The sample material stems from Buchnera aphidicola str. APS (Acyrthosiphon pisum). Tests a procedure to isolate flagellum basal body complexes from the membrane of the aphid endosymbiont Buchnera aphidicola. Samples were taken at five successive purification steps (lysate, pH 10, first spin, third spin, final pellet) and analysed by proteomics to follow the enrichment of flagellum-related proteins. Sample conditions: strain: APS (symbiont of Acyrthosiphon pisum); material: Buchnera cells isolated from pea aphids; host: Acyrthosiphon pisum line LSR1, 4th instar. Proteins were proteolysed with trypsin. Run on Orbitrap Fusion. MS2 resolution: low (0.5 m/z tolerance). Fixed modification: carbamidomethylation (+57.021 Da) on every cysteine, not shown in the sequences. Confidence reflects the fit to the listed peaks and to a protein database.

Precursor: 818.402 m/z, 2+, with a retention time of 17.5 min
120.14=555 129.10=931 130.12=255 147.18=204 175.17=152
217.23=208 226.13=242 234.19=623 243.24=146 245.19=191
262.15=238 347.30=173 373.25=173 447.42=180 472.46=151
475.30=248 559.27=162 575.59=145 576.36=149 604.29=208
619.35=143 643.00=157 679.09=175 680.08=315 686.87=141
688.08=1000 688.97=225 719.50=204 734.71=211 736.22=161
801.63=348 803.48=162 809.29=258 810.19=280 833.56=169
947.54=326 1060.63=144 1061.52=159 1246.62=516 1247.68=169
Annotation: y1-H2O at 129.10; y1 at 147.18; y2-NH3 at 217.23; y2 or a2 at 234.19; b2-NH3 at 245.19; b2 at 262.15; y3 at 347.30; b3-NH3 at 373.25; b4 at 447.42; y4 at 475.30; b5-NH3 at 559.27; b5 at 576.36; y5 at 604.29; y12-H2O++ at 679.09; y12++ at 688.08; y6 at 719.50; b7 at 803.48; p-H2O++ at 809.29; y7 at 833.56; y8 at 947.54; y9 at 1060.63; y11 at 1246.62; y11 M+1 at 1247.68
Peptide: FNKGELNNDEQLSK (99%)
Mods: none; Formula: C69H110N20O26; Calculated monoisotopic mass: 1634.7900 Da; Cleavages seen: 11 of 13; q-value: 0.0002; From protein: Phosphoglycerate kinase (pgk, P57525); Protein positions: 115-128; Neutral mass: 1634.789 Da